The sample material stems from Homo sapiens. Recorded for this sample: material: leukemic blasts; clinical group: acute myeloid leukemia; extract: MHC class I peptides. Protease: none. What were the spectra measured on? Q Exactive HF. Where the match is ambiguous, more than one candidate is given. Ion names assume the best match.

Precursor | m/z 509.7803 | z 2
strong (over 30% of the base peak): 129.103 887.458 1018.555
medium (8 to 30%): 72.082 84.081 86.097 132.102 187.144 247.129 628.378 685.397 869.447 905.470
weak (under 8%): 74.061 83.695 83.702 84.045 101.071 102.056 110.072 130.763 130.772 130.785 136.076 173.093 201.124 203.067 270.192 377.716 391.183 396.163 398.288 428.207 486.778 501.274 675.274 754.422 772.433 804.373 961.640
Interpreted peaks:
132.102,y1 +L
247.129,y2 +D
391.183,y4 +GS
270.192,b2 +RL
398.288,b3 +K
628.378,b5 +TE
685.397,b6 +G
772.433,b7 +S
887.458,b8 +D
754.422,b7-H2O
377.716,b7-H2O 2+
869.447,b8-H2O
1018.555,p
203.067,int(SD)
74.061,imm T
84.045,imm E-H2O
84.081,imm K-NH3
86.097,imm L/I
102.056,imm E
Peptide matches: {"RLKTEGSDL": 0.99}
Elemental formula: C42H75N13O16 | Error: +0.6 ppm | Intensity explained: 68% | Backbone bonds with an ion: 6 of 8 | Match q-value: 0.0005 | Observed mass: 1017.546 Da